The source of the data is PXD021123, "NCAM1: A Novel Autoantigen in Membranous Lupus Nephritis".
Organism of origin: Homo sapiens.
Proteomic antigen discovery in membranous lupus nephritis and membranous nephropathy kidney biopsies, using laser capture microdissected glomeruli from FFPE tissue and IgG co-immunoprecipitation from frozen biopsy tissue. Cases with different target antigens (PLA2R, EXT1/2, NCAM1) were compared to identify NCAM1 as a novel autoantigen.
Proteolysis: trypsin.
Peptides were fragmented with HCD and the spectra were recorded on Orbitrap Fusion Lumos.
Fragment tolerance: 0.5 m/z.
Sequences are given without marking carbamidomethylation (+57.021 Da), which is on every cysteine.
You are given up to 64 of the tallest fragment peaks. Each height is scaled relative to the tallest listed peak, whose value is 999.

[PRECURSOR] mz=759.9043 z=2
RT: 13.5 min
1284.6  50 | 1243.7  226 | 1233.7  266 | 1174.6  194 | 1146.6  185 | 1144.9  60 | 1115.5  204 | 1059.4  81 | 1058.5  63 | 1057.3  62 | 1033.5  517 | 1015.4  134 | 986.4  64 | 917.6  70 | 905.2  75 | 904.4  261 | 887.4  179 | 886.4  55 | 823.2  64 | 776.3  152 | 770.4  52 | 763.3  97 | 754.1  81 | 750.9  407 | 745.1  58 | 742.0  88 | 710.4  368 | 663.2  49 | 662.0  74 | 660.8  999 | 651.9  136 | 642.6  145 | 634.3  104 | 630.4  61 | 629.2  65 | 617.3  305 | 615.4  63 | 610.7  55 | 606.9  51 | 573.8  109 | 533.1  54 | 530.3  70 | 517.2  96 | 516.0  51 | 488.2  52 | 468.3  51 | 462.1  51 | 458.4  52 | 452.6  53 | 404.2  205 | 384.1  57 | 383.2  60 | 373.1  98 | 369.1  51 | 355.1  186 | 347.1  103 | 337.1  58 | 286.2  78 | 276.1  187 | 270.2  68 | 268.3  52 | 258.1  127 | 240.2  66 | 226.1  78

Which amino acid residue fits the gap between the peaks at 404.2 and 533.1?
Observed difference: 128.9. Matching residue: glutamate (E). Residue mass: 129.0.

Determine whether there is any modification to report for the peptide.
Yes, the peptide has methylation on K8.

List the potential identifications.
VVSSIEQK(me)TEGAEK 0.90

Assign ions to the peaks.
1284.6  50 unknown | 1243.7  226 b12 | 1233.7  266 y11 | 1174.6  194 unknown | 1146.6  185 y10 | 1144.9  60 unknown | 1115.5  204 b10 | 1059.4  81 unknown | 1058.5  63 unknown | 1057.3  62 unknown | 1033.5  517 y9 | 1015.4  134 y9-H2O | 986.4  64 unknown | 917.6  70 unknown | 905.2  75 y8 M+1 | 904.4  261 y8 | 887.4  179 y8-NH3 | 886.4  55 y8-H2O | 823.2  64 unknown | 776.3  152 y7 | 770.4  52 unknown | 763.3  97 unknown | 754.1  81 unknown | 750.9  407 p-H2O++ | 745.1  58 unknown | 742.0  88 unknown | 710.4  368 y13++ | 663.2  49 unknown | 662.0  74 unknown | 660.8  999 y12++ | 651.9  136 y12-H2O++ | 642.6  145 unknown | 634.3  104 y6 | 630.4  61 unknown | 629.2  65 unknown | 617.3  305 y11++ | 615.4  63 b6 | 610.7  55 unknown | 606.9  51 unknown | 573.8  109 y10++ | 533.1  54 y5 | 530.3  70 unknown | 517.2  96 y9++ | 516.0  51 unknown | 488.2  52 unknown | 468.3  51 b5-H2O | 462.1  51 unknown | 458.4  52 a5 | 452.6  53 y8++ | 404.2  205 y4 | 384.1  57 unknown | 383.2  60 unknown | 373.1  98 b4 | 369.1  51 unknown | 355.1  186 b4-H2O | 347.1  103 y3 | 337.1  58 unknown | 286.2  78 b3 | 276.1  187 y2 | 270.2  68 unknown | 268.3  52 b3-H2O | 258.1  127 a3 or y2-H2O | 240.2  66 unknown | 226.1  78 unknown